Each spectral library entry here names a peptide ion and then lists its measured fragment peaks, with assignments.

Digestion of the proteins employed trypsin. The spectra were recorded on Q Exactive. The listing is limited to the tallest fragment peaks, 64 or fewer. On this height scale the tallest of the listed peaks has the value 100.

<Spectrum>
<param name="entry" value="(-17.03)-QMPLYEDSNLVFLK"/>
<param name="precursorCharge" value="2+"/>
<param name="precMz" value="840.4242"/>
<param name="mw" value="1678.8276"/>
<moz>110.07 120.08 129.10 130.09 136.08 147.11 157.13 158.09 167.08 183.15 197.13 200.14 202.08 203.07 207.11 211.15 213.16 215.14 228.13 233.17 235.11 243.08 243.13 247.15 249.16 257.09 260.20 293.11 312.14 315.17 317.11 317.18 330.87 340.13 346.21 349.92 365.11 374.21 376.08 382.22 407.27 408.14 425.22 428.14 430.19 444.02 453.22 491.65 503.25 506.34 529.27 531.25 541.22 559.24 615.60 819.34 820.49 935.51 1064.55 1227.61 1340.73 1560.65</moz>
<int>4.0 33.0 24.3 17.2 59.6 26.9 5.5 2.9 10.0 100.0 2.5 3.7 4.2 3.4 3.8 38.1 2.8 4.4 2.7 6.9 2.9 4.4 5.0 3.8 4.6 6.7 22.8 9.5 3.0 9.8 6.5 3.5 2.3 83.8 9.7 3.0 3.8 5.2 2.8 2.7 42.1 2.9 15.2 3.5 13.9 4.9 16.1 3.1 3.8 14.7 3.5 4.7 5.1 6.6 3.3 4.8 5.5 15.7 22.4 13.0 6.3 5.8</int>
<ion>"" "F immonium" "y1-H2O" "y1-NH3" "Y immonium" "y1" "" "" "" "internal PL-CO" "" "internal NL-CO" "internal SN" "internal DS" "" "internal PL" "internal LV" "" "internal NL" "" "" "b2" "" "internal VF" "" "" "y2" "internal YE" "a3" "internal SNL" "internal DSN" "" "" "b3" "" "" "" "internal PLY" "" "" "y3" "internal YED" "a4" "" "internal DSNL" "" "b4" "" "internal PLYE" "y4" "" "" "" "" "" "" "y7" "y8" "y9" "y10" "" ""</ion>
</Spectrum>
Confidence in the match: 99%

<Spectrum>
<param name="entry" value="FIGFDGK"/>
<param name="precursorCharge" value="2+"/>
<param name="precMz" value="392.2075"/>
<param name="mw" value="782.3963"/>
<moz>103.06 120.08 129.10 130.09 147.11 149.02 167.03 169.13 175.12 177.10 186.12 187.11 197.13 199.18 204.13 205.10 218.15 233.17 263.10 283.14 301.15 319.16 320.12 354.21 371.24 378.18 466.23 488.21 505.24 523.25 525.25 559.30 636.34 672.39</moz>
<int>4.2 100.0 15.2 5.0 7.4 32.0 2.0 1.6 2.5 11.7 5.5 1.9 1.6 4.1 29.1 5.1 1.2 24.5 1.5 1.8 2.7 15.9 4.4 3.5 2.4 1.8 3.4 1.6 1.8 21.0 1.3 9.7 3.4 2.8</int>
<ion>"" "F immonium" "y1-H2O" "y1-NH3" "y1" "" "" "" "" "internal GF-CO" "y2-H2O" "y2-NH3" "" "" "y2" "internal GF" "" "a2" "internal FD" "" "y3-H2O" "y3" "internal GFD" "" "" "" "y4" "" "y5-H2O" "y5" "" "" "y6" ""</ion>
</Spectrum>
Confidence in the match: 99%